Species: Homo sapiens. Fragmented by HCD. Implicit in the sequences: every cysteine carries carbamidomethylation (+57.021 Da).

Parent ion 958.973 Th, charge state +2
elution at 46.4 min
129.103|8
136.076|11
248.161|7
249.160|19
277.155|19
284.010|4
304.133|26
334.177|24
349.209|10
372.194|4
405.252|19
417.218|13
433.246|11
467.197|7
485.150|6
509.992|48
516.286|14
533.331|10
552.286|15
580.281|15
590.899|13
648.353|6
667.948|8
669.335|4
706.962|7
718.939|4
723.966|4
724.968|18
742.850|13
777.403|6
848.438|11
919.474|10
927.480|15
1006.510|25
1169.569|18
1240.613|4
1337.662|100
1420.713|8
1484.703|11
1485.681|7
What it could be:
  YLGVM[+15.9949]PAYSAAEDALTTK [high]
Molecular formula: C85H133N19O29S; Calculated monoisotopic mass: 1915.9237 Da; Backbone bonds with an ion: 14 of 17; Source protein: Ketimine reductase mu-crystallin (CRYM, Q14894); Protein positions: 58-75; Neutral mass: 1915.931 Da; Order not fixed by the main ion series: Y1-L2, A14-L15, T17-K18
Fragment matches:
129.10 → y_1-H2O
136.08 → imm. Y
248.16 → y_2
249.16 → a_2
277.16 → b_2
304.13 → GVM[+15.9949] internal
334.18 → b_3
349.21 → y_3
405.25 → a_4
417.22 → LGVM[+15.9949] internal
433.25 → b_4
516.29 → b_5-CH4SO
533.33 → y_5
552.29 → a_5
580.28 → b_5
648.35 → y_6
669.34 → y_13 2+
742.85 → y_14 2+
777.40 → y_7
848.44 → y_8
919.47 → y_9
1006.51 → y_10
1169.57 → y_11
1240.61 → y_12
1337.66 → y_13
1484.70 → y_14